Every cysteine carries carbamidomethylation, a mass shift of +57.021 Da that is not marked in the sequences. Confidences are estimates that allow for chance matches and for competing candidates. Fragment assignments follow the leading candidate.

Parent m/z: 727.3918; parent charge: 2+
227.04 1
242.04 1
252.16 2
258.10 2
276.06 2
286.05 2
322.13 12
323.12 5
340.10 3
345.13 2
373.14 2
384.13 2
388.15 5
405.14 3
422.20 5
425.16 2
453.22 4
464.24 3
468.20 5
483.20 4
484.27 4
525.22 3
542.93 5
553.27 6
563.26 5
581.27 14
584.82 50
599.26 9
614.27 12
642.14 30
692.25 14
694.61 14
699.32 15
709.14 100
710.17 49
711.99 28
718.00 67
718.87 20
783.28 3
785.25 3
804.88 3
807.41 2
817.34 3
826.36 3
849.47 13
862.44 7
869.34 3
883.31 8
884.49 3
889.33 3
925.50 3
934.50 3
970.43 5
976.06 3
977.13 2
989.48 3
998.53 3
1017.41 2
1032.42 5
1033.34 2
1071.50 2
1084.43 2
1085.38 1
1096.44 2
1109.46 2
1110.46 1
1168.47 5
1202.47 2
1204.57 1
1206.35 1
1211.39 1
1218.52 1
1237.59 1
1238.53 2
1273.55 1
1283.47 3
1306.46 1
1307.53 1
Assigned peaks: y(2) +AR(+6) at 252.16, y(4) +GL at 422.20, y(7) +QLY at 826.36, y(8) +G at 883.31, y(9) +S at 970.43, y(11) +PT at 1168.47, y(11)^2 at 584.82, y(12) +D at 1283.47, y(12)^2 at 642.14, y(13)^2 +V at 692.25, b(9) at 869.34, b(10) +Y at 1032.42, b(12) +GL at 1202.47, b(13) +A at 1273.55, y(4)-NH3 at 405.14, b(6)-H2O at 553.27, parent-H2O^2 at 718.00, y(8)+i at 884.49, b(10)+i at 1033.34
Best hit: AVDPTSGQLYGLAR(+6) [very high]
Chemical formula: C57[13C]6H102N18O21 | Monoisotopic mass: 1452.7668 Da | Mass error: +1.5 ppm | Bonds covered: 10 of 13 | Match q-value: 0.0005 | Protein: Nuclear pore membrane glycoprotein 210 (NUP210, Q8TEM1) | Protein positions: 1259-1272 | Species: Homo sapiens | Neutral mass: 1452.769 Da | Residues whose order the peaks leave open: P4-T5, Q8-L9, G11-L12

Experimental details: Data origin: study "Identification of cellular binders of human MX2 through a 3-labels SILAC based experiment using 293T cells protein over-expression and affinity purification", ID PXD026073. This one is from Homo sapiens. Sample conditions: strain: 293T; material: cell lysate; extract: streptavidin affinity purification. Peptides were generated by digestion with trypsin. Instrument: LTQ Orbitrap Velos. Fragment masses are of low resolution, good to about 0.5 m/z.